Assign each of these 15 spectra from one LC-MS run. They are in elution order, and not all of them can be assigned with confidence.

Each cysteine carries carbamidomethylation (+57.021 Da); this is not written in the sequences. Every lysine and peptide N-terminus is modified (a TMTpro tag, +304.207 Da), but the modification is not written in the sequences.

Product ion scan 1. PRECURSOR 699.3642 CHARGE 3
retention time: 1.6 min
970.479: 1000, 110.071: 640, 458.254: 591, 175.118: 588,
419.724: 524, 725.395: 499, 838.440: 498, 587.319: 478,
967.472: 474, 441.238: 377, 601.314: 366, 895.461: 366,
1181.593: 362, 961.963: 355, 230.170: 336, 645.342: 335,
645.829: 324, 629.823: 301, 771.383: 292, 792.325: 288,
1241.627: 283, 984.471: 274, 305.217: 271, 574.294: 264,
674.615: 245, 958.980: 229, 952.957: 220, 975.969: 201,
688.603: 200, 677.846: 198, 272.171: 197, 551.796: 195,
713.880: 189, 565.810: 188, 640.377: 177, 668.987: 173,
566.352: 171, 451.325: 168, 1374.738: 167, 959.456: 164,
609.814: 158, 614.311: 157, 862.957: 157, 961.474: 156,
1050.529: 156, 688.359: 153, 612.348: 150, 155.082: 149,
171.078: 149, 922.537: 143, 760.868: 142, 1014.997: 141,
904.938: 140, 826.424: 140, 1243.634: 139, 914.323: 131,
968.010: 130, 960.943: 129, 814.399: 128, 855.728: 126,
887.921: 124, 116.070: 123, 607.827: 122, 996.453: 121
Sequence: RGPNGEAGSAGP[+15.9949]P[+15.9949]GPP[+15.9949]GLR 0.40
Fragment annotation:
458.254 → b_6++
175.118 → y_1
419.724 → y_8++
725.395 → y_7
838.440 → y_8
441.238 → y_4-NH3
601.314 → b_10++
895.461 → y_9
1181.593 → y_13
629.823 → b_11++
771.383 → b_14++
1241.627 → b_11-NH3
952.957 → b_18-NH3++
677.846 → b_12-NH3++
961.474 → b_18++
612.348 → y_6
904.938 → b_17++

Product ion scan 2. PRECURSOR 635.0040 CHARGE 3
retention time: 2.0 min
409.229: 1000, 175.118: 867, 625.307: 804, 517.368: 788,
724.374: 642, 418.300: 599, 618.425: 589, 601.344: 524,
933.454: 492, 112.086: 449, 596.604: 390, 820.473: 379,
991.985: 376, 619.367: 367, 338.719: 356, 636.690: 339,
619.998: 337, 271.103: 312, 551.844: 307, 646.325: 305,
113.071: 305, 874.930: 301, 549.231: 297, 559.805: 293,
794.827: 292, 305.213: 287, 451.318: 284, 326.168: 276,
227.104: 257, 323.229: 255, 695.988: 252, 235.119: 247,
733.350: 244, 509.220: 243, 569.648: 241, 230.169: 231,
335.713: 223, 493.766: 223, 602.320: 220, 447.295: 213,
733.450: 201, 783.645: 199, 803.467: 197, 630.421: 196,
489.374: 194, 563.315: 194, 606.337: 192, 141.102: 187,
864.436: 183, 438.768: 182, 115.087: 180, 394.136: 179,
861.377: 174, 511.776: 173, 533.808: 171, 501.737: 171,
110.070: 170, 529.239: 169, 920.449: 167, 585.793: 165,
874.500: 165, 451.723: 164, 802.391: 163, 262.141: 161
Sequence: IVTDSN[+0.9840]SRVSEPHR as its M+1 isotope 0.90
Molecular formula: C73[13C]7H133N23[15N]2O28
Fragment annotation:
409.229 → y_3
175.118 → y_1
625.307 → y_5
517.368 → b_2
724.374 → y_6
418.300 → b_1
618.425 → b_3
112.086 → imm(R-NH3)
820.473 → b_5
305.213 → cleaved tag
733.450 → b_4
489.374 → a_2
864.436 → b_13++
110.070 → imm(H)

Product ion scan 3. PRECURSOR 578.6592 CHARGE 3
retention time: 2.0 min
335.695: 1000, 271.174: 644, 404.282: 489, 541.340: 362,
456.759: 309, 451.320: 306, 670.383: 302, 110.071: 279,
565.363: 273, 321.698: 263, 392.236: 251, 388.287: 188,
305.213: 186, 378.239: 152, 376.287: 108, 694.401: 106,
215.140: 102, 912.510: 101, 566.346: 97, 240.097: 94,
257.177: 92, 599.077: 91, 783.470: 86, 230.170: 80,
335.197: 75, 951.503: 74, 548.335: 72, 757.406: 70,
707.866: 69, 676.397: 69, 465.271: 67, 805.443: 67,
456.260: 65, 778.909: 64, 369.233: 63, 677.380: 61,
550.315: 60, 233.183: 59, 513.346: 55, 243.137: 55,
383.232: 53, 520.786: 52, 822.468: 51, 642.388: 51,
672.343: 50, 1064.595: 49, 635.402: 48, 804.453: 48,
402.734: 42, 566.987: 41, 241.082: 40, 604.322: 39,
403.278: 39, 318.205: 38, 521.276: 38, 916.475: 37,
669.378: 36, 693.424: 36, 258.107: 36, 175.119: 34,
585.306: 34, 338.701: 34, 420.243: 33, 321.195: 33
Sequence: VHELEQQ[+0.9840]NK 0.90; else VHELEQQN[+0.9840]K 0.10
The fragments leave the site open.
Molecular formula: C63[13C]14H126N16[15N]4O24
Fragment annotation, assuming the first:
335.695 → b_3++
271.174 → b_2++
404.282 → b_1
541.340 → b_2
456.759 → b_5++
451.320 → y_1
670.383 → b_3
110.071 → imm(H)
565.363 → y_2
392.236 → b_4++
305.213 → cleaved tag
376.287 → a_1
694.401 → y_3
912.510 → b_5
240.097 → internal EQ-H2O
783.470 → b_4
951.503 → y_5
548.335 → y_2-NH3
676.397 → y_3-H2O
805.443 → y_4-NH3
677.380 → y_3-NH3
513.346 → a_2
383.232 → b_4-H2O++
520.786 → b_6++
822.468 → y_4
642.388 → a_3
1064.595 → y_6
804.453 → y_4-H2O
258.107 → internal EQ
585.306 → b_7++

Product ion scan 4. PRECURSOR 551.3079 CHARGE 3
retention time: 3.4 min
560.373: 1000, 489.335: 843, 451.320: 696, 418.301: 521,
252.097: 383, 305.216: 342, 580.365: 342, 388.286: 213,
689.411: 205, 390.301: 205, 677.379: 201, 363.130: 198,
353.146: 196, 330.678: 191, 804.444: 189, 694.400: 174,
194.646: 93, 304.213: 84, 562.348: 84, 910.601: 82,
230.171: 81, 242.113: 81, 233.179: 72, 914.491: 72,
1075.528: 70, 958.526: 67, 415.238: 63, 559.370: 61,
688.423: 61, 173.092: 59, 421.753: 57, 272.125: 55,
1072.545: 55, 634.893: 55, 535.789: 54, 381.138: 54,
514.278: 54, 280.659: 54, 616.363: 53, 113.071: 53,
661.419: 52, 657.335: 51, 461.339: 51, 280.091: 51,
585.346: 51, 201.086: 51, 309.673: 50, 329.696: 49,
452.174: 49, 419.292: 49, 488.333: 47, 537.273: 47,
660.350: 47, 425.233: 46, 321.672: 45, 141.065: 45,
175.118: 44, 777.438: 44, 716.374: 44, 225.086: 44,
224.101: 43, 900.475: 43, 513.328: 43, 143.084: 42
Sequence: LAAEDAT[-18.0106]NEK 0.90
Molecular formula: C59[13C]14H120N14[15N]4O24
Fragment annotation:
560.373 → b_3
489.335 → b_2
451.320 → y_1
418.301 → b_1
305.216 → cleaved tag
580.365 → y_2
689.411 → b_4
390.301 → a_1
677.379 → y_3-NH3
804.444 → b_5
694.400 → y_3
562.348 → y_2-H2O
1075.528 → y_7-NH3
958.526 → b_7
173.092 → internal AE-CO
272.125 → internal AAE
1072.545 → b_8
661.419 → a_4
461.339 → a_2
201.086 → internal AE
777.438 → y_4

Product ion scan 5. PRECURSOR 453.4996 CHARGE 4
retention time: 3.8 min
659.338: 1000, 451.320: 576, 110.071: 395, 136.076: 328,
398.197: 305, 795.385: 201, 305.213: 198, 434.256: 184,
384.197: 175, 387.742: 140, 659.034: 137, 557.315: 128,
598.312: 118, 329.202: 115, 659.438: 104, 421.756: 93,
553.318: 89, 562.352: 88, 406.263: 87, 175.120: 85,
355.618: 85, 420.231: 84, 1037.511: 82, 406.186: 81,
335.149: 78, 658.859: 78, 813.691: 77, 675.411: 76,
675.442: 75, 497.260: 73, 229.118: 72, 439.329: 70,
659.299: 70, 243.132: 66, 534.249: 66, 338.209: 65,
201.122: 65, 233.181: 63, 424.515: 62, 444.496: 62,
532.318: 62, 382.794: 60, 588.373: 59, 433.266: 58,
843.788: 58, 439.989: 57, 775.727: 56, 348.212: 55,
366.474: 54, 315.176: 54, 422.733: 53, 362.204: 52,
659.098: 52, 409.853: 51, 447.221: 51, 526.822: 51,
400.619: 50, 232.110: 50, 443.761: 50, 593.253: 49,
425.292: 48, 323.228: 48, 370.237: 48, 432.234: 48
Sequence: EYTD[-18.0106]LEVSHK 0.65; else EYT[-18.0106]DLEVSHK 0.15; else EYTDLE[-18.0106]VSHK 0.05
The fragments leave the site open.
Fragment annotation, assuming the first:
451.320 → y_1
110.071 → imm(H)
136.076 → imm(Y)
795.385 → b_4
305.213 → cleaved tag
434.256 → b_1
387.742 → y_4++
557.315 → y_7++
329.202 → y_3-H2O++
406.263 → a_1
1037.511 → b_6
675.411 → y_3
338.209 → y_3++
588.373 → y_2

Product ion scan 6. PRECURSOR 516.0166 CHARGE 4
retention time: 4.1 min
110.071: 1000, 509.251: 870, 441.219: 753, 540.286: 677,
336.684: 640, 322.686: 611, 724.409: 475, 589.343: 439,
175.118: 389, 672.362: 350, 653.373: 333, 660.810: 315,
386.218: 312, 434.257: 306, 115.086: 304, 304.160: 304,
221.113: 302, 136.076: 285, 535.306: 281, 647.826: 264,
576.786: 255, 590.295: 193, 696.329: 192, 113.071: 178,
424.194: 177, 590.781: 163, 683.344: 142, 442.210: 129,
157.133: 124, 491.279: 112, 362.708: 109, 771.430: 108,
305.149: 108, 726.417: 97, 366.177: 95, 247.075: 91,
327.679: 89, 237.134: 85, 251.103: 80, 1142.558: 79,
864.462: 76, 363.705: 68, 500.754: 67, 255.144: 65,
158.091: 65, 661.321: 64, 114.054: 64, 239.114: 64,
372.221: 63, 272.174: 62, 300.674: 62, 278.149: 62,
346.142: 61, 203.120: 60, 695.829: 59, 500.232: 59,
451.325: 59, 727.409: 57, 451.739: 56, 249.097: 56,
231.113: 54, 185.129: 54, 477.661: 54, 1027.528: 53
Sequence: ETHVMDYRALVHER as its M+1 isotope 0.90
Molecular formula: C83[13C]7H143N25[15N]2O26S
Fragment annotation:
110.071 → imm(H)
509.251 → b_6++
441.219 → y_3
540.286 → y_4
336.684 → b_3++
724.409 → y_6
175.118 → y_1
672.362 → b_3
653.373 → y_5
386.218 → b_4++
434.257 → b_1
304.160 → y_2
221.113 → y_3++
136.076 → imm(Y)
535.306 → b_2
424.194 → y_3-NH3
590.781 → b_7++
157.133 → internal AL-CO
362.708 → y_6++
771.430 → b_4
366.177 → internal VHE
247.075 → internal MD
327.679 → b_3-H2O++
237.134 → internal HV
158.091 → y_1-NH3
239.114 → internal TH
346.142 → internal VMD
203.120 → internal VM-CO
451.739 → b_5++
231.113 → internal VM
185.129 → internal AL

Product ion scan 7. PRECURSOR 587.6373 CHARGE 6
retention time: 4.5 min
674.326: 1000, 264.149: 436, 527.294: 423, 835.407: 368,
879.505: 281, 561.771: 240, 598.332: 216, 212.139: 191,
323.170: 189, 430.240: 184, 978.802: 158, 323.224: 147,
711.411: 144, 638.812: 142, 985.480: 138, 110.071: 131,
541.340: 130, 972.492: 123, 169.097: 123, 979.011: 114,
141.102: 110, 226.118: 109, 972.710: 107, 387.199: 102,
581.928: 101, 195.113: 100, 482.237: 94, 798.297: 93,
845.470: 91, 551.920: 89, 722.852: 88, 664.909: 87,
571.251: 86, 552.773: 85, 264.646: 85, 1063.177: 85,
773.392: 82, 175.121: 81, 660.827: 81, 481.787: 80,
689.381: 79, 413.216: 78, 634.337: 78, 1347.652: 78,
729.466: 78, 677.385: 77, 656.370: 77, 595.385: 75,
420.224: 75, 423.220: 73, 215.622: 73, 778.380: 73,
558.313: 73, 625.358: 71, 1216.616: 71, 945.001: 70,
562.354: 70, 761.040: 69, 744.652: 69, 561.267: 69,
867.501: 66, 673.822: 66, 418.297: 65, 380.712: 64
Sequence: YSEATEHPGAPPQPPPPQQQAQPALAPPSAR as its M+1 isotope 0.90
Molecular formula: C150[13C]7H240N42[15N]2O48
Fragment annotation:
674.326 → b_10++
264.149 → y_5++
527.294 → y_5
835.407 → b_13++
879.505 → y_9
561.771 → b_7++
598.332 → y_6
323.170 → internal PPQ
430.240 → y_4
711.411 → y_7
638.812 → b_9++
985.480 → b_6
110.071 → imm(H)
972.492 → b_16-NH3++
169.097 → internal AP
141.102 → internal AP-CO
226.118 → internal PQ
195.113 → internal PP
482.237 → internal PQQQ
722.852 → b_11++
552.773 → b_7-H2O++
175.121 → y_1
413.216 → y_4-NH3
1347.652 → b_10
420.224 → internal PPQP
215.622 → y_4++

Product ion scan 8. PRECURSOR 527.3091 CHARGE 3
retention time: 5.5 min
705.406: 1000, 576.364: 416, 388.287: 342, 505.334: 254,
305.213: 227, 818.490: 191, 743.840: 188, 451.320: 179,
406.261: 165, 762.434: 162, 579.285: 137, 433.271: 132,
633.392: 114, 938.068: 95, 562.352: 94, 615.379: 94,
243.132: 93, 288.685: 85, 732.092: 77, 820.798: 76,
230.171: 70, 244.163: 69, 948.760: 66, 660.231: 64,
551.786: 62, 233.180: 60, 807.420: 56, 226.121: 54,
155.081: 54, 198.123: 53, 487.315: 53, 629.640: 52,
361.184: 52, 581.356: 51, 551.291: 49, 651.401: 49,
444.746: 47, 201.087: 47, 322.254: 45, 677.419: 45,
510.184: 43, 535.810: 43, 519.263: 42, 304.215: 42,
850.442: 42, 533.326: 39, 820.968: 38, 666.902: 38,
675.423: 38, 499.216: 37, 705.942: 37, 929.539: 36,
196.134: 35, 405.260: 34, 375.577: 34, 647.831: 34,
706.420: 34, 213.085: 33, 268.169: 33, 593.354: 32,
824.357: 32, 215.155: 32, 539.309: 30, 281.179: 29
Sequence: TVAELEAE[-18.0106]K 0.50; else TVAELE[-18.0106]AEK 0.40
The fragments leave the site open.
Fragment annotation, assuming the first:
705.406 → b_4
576.364 → b_3
505.334 → b_2
305.213 → cleaved tag
818.490 → b_5
451.320 → y_1
406.261 → b_1
762.434 → y_4
633.392 → y_3
562.352 → y_2
615.379 → y_3-H2O
243.132 → internal EL
487.315 → b_2-H2O
201.087 → internal AE
677.419 → a_4
929.539 → b_6-H2O

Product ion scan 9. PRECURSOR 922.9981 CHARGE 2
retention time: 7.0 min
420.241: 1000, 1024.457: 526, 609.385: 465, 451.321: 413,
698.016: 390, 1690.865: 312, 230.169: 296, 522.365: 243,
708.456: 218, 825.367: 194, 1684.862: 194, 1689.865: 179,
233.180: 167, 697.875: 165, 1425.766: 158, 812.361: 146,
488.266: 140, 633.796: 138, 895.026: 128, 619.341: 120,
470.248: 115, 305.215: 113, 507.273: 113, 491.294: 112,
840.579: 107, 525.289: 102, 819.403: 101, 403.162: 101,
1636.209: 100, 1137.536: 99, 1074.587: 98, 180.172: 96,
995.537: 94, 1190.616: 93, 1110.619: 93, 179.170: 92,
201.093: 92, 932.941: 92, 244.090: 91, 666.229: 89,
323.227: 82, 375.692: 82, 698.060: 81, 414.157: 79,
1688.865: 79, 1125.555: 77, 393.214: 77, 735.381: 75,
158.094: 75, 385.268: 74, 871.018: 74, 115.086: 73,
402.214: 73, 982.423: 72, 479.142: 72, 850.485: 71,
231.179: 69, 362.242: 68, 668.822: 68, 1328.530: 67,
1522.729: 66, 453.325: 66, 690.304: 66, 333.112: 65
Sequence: N[+0.9840]SLDCEIVSAK 0.99
Molecular formula: C66[13C]14H135N15[15N]4O27S
Fragment annotation:
420.241 → b_1
1024.457 → b_6
609.385 → y_3
451.321 → y_1
522.365 → y_2
708.456 → y_4
1425.766 → y_10
305.215 → cleaved tag
507.273 → b_2
403.162 → internal CEI
1137.536 → b_7
1110.619 → y_7
735.381 → b_4

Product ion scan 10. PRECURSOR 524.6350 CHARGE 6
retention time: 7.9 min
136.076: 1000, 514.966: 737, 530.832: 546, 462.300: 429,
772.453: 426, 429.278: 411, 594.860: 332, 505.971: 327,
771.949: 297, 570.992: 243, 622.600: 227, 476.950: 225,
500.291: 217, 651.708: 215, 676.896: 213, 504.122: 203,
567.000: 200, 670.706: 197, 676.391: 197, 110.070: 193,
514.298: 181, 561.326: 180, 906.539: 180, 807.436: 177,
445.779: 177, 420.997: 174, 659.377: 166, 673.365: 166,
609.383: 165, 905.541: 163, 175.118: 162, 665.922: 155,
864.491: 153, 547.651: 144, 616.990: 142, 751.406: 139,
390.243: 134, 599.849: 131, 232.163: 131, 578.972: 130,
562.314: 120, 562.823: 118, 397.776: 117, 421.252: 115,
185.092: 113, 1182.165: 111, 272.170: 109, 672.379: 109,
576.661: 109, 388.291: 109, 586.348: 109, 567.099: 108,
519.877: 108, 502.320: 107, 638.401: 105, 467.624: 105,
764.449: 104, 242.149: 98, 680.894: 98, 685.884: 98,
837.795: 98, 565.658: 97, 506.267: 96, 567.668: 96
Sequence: WKPPM[+15.9949]IDNPSYQGIWKPR as its M+1 isotope 0.30; else WKP[+15.9949]PMIDNPSYQGIWKPR as its M+1 isotope 0.10; else WKPP[+15.9949]MIDNPSYQGIWKPR as its M+1 isotope 0.10; else WKPPMIDNP[+15.9949]SYQGIWKPR as its M+1 isotope 0.10
The fragments leave the site open.
Fragment annotation, assuming the first:
136.076 → imm(Y)
530.832 → y_6++
462.300 → b_2++
594.860 → y_7++
676.896 → y_8++ 13C
676.391 → y_8++
445.779 → y_4++
175.118 → y_1
272.170 → y_2
586.348 → y_7-NH3++
502.320 → y_5++
680.894 → b_6-NH3++

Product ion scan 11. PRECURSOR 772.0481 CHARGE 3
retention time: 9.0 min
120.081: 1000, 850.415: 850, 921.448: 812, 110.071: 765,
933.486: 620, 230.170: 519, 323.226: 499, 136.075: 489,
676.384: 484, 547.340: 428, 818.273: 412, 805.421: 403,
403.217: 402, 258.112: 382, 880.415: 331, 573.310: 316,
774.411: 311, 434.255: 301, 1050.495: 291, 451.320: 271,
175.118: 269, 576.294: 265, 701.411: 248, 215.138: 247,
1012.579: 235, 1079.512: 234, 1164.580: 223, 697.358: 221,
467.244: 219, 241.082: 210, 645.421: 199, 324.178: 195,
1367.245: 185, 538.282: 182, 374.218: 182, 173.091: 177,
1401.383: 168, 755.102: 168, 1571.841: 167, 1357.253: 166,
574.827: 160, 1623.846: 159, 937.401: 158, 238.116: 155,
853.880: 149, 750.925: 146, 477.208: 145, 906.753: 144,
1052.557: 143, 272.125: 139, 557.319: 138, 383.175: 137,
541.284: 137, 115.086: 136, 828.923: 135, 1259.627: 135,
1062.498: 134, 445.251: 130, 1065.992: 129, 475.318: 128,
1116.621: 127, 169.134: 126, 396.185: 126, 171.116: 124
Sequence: no reliable match

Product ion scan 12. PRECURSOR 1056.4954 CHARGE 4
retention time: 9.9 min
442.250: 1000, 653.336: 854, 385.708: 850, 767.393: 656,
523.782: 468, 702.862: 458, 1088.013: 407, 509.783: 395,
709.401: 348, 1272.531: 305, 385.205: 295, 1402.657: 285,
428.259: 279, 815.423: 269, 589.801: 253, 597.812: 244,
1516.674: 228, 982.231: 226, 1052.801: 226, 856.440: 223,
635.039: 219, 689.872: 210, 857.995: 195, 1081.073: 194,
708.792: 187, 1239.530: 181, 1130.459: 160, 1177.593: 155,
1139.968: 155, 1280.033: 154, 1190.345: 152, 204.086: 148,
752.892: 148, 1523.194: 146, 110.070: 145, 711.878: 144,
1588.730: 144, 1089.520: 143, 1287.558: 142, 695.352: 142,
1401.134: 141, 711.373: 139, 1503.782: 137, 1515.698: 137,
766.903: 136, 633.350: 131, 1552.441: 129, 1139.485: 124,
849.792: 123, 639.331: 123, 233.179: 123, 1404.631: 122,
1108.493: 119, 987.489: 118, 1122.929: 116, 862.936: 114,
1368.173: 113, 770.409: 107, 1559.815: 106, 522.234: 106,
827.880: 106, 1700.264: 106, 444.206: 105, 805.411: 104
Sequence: QEAHLYMQVQIVAEDQFCGHQGNDMYDEEK as its M+2 isotope 0.90
Molecular formula: C169[13C]14H276N44[15N]4O60S3
Fragment annotation:
442.250 → b_5++
653.336 → b_8++
385.708 → b_4++
523.782 → b_6++
702.862 → b_9++
709.401 → y_3
1130.459 → y_16-NH3++
1177.593 → b_7
1280.033 → y_19-NH3++
110.070 → imm(H)
766.903 → b_10++
633.350 → b_3
1404.631 → y_9
987.489 → y_5
770.409 → b_4
522.234 → internal YMQV

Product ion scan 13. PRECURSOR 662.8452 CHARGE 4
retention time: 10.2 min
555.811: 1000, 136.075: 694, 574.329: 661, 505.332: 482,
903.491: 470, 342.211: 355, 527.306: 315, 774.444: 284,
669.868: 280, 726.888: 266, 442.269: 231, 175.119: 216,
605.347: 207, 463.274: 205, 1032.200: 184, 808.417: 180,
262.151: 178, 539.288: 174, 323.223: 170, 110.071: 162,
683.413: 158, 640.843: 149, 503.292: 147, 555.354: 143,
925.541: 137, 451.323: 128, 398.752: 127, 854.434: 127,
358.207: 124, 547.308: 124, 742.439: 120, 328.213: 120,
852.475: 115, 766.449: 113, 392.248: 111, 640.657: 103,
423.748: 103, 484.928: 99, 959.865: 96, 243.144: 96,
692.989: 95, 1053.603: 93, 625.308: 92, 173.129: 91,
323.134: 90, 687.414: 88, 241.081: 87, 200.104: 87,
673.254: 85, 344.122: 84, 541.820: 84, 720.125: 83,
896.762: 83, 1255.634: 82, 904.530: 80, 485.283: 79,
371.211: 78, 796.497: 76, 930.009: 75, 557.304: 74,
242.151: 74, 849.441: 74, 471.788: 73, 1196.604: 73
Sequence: HLQLEQGVENYEESIAQLSR as its M+1 isotope 0.99
Molecular formula: C108[13C]7H184N30[15N]2O39
Fragment annotation:
555.811 → b_7++
136.075 → imm(Y)
574.329 → y_5
903.491 → y_8
342.211 → b_3++
527.306 → b_6++
774.444 → y_7
669.868 → b_9++
726.888 → b_10++
442.269 → b_1
175.119 → y_1
605.347 → b_8++
463.274 → b_5++
808.417 → b_11++
262.151 → y_2
110.071 → imm(H)
683.413 → b_3
503.292 → y_4
555.354 → b_2
925.541 → b_5
398.752 → b_4++
358.207 → y_3-NH3
547.308 → b_7-NH3++
243.144 → y_4-H2O++
1053.603 → b_6
687.414 → y_6
200.104 → internal AQ
485.283 → y_4-H2O
796.497 → b_4
557.304 → y_5-NH3
242.151 → internal LQ

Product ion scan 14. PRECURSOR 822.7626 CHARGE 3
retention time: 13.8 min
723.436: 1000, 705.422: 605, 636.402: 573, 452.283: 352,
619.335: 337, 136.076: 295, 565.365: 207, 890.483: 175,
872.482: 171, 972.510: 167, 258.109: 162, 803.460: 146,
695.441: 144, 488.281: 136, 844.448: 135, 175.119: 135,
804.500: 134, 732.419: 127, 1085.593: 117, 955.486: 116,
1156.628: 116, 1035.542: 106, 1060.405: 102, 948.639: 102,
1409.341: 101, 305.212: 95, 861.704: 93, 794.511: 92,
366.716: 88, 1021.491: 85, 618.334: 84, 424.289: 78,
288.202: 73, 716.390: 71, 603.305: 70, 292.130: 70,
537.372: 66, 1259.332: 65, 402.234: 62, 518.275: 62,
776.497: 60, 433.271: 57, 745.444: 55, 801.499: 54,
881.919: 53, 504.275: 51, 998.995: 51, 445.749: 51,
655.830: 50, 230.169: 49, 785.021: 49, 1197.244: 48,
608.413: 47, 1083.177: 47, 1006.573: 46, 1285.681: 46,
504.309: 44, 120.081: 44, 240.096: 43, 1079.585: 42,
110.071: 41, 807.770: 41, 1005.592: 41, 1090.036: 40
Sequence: QADIASYQEAIQQLDAELR 0.99
Molecular formula: C100[13C]7H173N27[15N]2O37
Fragment annotation:
619.335 → b_3
136.076 → imm(Y)
890.483 → b_6
872.482 → b_6-H2O
972.510 → y_8
803.460 → b_5
488.281 → y_4
844.448 → y_7
175.119 → y_1
732.419 → b_4
1085.593 → y_9
955.486 → y_8-NH3
1156.628 → y_10
1035.542 → b_7-H2O
305.212 → cleaved tag
288.202 → y_2
716.390 → y_6
603.305 → y_5
433.271 → b_1
1285.681 → y_11
504.309 → b_2

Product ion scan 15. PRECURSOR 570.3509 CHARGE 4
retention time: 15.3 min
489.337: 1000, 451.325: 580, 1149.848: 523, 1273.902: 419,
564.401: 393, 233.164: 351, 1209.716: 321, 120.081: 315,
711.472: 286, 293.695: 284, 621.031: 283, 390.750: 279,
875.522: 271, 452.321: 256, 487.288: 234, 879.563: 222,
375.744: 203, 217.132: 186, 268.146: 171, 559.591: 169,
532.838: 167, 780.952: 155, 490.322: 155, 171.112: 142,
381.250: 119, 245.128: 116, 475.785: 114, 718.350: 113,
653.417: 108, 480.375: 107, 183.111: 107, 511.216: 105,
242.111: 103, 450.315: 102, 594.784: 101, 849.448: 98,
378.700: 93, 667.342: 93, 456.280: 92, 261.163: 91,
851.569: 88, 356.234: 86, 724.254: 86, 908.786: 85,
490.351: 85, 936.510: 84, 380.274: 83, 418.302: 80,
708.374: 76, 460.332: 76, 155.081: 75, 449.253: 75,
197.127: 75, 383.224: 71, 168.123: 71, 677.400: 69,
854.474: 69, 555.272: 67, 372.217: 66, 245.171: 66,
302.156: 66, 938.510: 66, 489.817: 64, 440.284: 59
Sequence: IAPPPVVSSGPFLFIK as its M+1 isotope 0.90
Molecular formula: C99[13C]14H179N19[15N]4O25
Fragment annotation:
489.337 → b_2
451.325 → y_1
564.401 → y_2
1209.716 → b_10
120.081 → imm(F)
711.472 → y_3
879.563 → b_6
242.111 → internal SGP
851.569 → a_6
356.234 → y_3++
418.302 → b_1

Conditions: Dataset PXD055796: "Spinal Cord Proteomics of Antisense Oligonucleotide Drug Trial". The sample is from Homo sapiens. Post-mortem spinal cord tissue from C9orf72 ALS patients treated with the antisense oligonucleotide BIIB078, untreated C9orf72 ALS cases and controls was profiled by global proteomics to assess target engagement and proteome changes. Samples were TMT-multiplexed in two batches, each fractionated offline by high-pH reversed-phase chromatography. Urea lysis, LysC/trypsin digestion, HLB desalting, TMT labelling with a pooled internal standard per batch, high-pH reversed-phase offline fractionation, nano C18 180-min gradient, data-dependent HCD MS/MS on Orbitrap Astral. Recorded for this sample: run type: fraction series; material: spinal cord tissue; extract: high-pH reversed-phase peptide fraction; fraction: 58. The protease used was trypsin. Spectra were recorded on Orbitrap Astral using HCD fragmentation.